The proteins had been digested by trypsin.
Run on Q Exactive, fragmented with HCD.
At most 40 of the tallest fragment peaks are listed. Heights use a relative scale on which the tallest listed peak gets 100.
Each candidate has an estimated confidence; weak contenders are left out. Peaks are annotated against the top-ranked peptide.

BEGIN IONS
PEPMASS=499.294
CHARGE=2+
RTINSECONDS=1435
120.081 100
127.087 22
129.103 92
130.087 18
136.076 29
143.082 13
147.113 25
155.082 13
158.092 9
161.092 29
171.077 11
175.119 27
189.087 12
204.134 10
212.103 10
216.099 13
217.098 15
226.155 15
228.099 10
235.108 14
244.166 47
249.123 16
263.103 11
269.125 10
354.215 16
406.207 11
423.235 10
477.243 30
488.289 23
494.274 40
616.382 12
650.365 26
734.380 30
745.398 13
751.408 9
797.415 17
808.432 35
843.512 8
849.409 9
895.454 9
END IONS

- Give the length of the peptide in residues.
  Length: 9 residues.

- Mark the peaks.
  120.081 = imm(F) | 127.087 = a2 | 129.103 = y1-H2O | 130.087 = y1-NH3 | 147.113 = y1 | 155.082 = b2 | 226.155 = y2-H2O | 244.166 = y2 | 269.125 = b3 | 488.289 = y4 | 616.382 = y5 | 843.512 = y7

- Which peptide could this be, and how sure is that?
  GPNIKPFPK
Est. probability: 99%